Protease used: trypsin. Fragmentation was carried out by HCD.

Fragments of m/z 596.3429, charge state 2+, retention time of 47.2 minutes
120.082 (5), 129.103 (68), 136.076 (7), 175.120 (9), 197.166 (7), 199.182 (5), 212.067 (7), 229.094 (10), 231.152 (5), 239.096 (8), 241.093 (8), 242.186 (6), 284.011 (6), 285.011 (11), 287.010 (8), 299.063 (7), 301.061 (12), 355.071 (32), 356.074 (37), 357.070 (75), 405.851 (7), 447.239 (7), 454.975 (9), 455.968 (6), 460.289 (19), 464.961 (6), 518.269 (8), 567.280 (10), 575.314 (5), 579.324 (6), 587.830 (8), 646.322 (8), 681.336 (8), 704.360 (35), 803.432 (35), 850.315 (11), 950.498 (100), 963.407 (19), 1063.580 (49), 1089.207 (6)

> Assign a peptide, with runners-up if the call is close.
{"KLFVQ(+0.98)DLATR": "99%"}

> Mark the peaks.
mz,ion
950.498,y8
1063.580,y9
704.360,y6
803.432,y7
460.289,y4
175.120,y1
587.830,p-NH3²⁺
242.186,b2
575.314,y5
120.082,F immonium

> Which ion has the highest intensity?
The peak at m/z 950.498 comes from y8, that is, the last 8 residues (FVQDLATR), charge 1+.

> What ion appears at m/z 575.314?
Peak at m/z 575.314, assigned y5: the last 5 residues (DLATR), charge 1+.

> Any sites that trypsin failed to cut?
1, after K1.

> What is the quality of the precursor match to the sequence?
Using the theoretical m/z of 596.3402, one obtains an error of +4.5 ppm.